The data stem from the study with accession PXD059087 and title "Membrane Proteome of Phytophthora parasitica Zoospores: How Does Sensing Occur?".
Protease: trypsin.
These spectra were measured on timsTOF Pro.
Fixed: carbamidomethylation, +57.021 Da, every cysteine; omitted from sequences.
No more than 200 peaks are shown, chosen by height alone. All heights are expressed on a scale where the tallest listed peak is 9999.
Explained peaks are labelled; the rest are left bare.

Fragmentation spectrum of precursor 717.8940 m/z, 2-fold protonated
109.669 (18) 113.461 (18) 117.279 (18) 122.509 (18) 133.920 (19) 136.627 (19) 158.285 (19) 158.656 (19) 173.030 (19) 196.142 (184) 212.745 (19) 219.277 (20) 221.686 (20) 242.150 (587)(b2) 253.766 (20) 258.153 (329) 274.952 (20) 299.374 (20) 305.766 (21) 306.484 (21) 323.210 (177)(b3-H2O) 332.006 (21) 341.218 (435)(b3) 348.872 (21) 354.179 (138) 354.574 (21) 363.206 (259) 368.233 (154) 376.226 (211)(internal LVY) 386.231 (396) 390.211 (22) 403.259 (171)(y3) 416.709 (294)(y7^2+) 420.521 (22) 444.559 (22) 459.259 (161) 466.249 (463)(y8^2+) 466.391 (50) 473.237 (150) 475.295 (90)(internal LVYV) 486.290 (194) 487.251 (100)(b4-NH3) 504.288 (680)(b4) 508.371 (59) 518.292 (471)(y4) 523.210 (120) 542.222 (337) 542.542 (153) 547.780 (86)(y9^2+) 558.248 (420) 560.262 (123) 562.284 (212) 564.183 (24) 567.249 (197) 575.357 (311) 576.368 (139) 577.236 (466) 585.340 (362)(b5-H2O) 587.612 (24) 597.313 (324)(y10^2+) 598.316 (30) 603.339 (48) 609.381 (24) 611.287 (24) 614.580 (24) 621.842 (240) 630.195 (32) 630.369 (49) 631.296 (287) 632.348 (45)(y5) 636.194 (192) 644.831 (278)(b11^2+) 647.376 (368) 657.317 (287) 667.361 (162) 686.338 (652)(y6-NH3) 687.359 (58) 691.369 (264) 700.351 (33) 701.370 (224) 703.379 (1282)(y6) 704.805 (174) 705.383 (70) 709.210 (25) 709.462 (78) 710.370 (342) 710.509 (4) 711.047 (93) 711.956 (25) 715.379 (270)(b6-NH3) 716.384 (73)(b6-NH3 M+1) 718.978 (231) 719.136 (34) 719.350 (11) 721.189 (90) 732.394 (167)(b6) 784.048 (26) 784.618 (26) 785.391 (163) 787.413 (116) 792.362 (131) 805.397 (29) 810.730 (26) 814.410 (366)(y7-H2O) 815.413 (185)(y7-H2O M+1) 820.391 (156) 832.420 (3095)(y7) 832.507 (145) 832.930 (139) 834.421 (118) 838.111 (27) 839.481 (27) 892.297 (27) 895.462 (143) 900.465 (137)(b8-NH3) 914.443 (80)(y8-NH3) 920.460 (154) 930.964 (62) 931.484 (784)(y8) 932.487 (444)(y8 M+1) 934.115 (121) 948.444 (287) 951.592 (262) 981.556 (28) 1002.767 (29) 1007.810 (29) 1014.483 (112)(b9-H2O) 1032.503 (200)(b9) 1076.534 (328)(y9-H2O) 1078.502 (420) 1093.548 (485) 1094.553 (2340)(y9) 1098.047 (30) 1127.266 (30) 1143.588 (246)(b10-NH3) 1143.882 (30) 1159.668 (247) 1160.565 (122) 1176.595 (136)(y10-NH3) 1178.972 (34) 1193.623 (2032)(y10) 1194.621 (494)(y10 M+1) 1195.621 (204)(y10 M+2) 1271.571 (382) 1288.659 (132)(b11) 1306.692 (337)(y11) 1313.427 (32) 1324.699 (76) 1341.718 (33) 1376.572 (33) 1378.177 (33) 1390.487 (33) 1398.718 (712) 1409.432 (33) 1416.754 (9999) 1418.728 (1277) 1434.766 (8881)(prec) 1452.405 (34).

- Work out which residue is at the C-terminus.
  Lysine, i.e. K.

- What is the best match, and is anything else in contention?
  * QLVYVEANDKQK, fairly confident, 90%

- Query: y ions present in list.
  y3, y4, y5, y6, y7, y8, y9, y10 and y11.

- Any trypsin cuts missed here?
  1 left uncut: after K10.